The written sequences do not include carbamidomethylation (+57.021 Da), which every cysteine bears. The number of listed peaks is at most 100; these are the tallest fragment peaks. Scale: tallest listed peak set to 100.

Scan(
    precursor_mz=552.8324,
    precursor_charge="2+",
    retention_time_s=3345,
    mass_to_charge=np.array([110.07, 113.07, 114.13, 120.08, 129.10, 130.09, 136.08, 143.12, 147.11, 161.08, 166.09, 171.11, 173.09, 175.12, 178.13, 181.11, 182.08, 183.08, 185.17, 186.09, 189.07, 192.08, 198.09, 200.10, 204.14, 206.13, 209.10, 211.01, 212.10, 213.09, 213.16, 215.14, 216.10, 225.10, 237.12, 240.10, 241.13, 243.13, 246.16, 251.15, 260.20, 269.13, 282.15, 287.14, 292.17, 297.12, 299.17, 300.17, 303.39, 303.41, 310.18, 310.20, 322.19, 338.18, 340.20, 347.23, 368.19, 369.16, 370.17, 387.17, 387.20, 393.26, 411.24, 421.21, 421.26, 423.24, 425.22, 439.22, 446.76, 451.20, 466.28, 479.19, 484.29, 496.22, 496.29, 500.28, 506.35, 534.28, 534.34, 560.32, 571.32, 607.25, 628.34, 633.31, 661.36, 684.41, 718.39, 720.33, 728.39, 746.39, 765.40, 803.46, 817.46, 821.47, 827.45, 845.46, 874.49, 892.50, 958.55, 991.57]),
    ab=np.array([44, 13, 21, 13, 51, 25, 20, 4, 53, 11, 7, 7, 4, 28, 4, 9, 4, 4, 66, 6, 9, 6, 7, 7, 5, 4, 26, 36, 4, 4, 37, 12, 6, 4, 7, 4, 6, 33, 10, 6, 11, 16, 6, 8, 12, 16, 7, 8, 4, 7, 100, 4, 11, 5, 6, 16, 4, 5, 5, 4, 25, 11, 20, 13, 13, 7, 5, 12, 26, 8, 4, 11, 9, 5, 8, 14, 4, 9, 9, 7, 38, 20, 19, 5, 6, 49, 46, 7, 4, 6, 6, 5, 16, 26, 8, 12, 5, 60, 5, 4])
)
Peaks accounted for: y1 (147.11) | y2 (260.20) | y3 (347.23) | y4 (484.29) | y5 (571.32) | y6 (684.41) | y7 (821.47) | y7^2 (411.24) | y8 (892.50) | y8^2 (446.76) | y9 (991.57) | y9^2 (496.29) | b2 (213.16) | b4 (421.26) | b5 (534.34) | b8 (845.46) | b8^2 (423.24) | b9 (958.55) | y1-H2O (129.10) | y1-NH3 (130.09) | y4-H2O (466.28) | y7-H2O (803.46) | y8-H2O (874.49) | b8-H2O (827.45) | a2 (185.17) | a4 (393.26) | a5 (506.35) | int. AHL (322.19) | int. HLS (338.18) | int. LSHS (425.22) | immonium H (110.07)
Peptide call: LVAHLSHSLK, confident, 99%
PTMs: none
Elemental formula: C50H85N15O13
Monoisotopic mass: 1103.6451 Da
Share of listed intensity explained: 45%
Protein: Acetyl-CoA acetyltransferase 1, isoform A (Acat1, Q9W3N9)
Location: 377-386
Organism: Drosophila melanogaster
Neutral mass: 1103.650 Da
Stretches of unproven order: none

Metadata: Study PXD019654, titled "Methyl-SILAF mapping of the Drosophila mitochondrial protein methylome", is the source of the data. This sample is of Drosophila melanogaster origin. Enzyme: trypsin. Ions fragmented via HCD.